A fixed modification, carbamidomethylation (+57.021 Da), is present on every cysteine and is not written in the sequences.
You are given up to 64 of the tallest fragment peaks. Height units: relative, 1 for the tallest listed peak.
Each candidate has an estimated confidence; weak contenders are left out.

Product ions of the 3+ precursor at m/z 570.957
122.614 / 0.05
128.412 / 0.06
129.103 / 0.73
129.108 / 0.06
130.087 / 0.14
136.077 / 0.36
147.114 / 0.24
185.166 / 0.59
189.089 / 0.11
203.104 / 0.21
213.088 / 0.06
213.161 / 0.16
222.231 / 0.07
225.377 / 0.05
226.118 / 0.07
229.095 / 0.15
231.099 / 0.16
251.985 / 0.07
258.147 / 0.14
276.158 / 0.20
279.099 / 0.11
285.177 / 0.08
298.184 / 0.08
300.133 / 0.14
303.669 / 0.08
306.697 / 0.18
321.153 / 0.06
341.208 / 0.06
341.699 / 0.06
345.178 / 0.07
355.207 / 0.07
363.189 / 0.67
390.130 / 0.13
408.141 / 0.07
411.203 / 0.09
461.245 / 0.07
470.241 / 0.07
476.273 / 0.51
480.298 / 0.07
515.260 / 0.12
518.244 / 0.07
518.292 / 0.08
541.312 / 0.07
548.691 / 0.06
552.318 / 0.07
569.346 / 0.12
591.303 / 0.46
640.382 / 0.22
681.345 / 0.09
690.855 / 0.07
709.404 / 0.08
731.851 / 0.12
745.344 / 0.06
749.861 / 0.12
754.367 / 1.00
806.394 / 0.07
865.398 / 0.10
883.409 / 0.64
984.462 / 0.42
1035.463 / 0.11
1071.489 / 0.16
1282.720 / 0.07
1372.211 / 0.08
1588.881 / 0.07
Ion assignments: y1+ +K (147.114), y2+ +E (276.158), y3+ +S (363.189), y4+ +L (476.273), y5+ +D (591.303), y6+ +Y (754.367), y7+ +E (883.409), y8+ +T (984.462), y9+ +S (1071.489), y13++ (749.861), y14++ +I (806.394), b2+ +VI (213.161), b5+ +KNN (569.346), b5++ (285.177), b6+ +A (640.382), y1-H2O+ (129.103), y1-NH3+ (130.087), y2-H2O+ (258.147), y3-H2O+ (345.178), y7-H2O+ (865.398), b5-NH3+ (552.318), b7-H2O+ (709.404), b7-H2O++ (355.207), a2+ (185.166), internal-ST (189.089), internal-TE-CO (203.104), internal-TE-H2O (213.088), internal-NN (229.095), internal-TE (231.099), internal-YD (279.099), internal-NNA (300.133), internal-EYD-H2O (390.130), internal-EYD (408.141), immonium Y (136.077)
Peptide candidates: {"VIKNNASTEYDLSEK": "99%"}
Explained intensity: 79% | Backbone bonds with an ion: 12 of 14 | From protein: 60S ribosomal protein L3 (LOC113506956, A0A7E5WYP5) | Observed mass: 1709.849 Da

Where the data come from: Taxon: Trichoplusia ni. Recorded for this sample: strain: High Five cells; material: purified recombinant human UBR4/KCMF1/CALM1 complex with copurified insect proteins; extract: HisTrap affinity and size-exclusion purification. enzyme=trypsin. Spectra from Orbitrap Exploris 480, fragmentation method HCD.